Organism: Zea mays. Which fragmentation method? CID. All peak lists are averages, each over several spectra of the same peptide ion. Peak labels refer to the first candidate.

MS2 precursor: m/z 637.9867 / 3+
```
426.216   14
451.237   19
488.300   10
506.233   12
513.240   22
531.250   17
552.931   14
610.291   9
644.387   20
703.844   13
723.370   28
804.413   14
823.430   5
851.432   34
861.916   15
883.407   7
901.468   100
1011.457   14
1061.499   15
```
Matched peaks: y4 at 488.300 | y6 at 644.387 | y7 at 804.413 | y8 at 901.468 | y8(2+) at 451.237 | y9 at 1061.499 | y9(2+) at 531.250 | b4 at 513.240 | b5 at 610.291 | b6 at 723.370 | b7 at 851.432 | b7(2+) at 426.216 | b8 at 1011.457 | b8(2+) at 506.233 | b15(2+) at 883.407 | a7 at 823.430
Likeliest peptide: VFHEPLQC[+57.0215]PC[+57.0215]GVVLEK 0.99
Modifications: carbamidomethylation on C8 and carbamidomethylation on C10; Matched intensity: 89%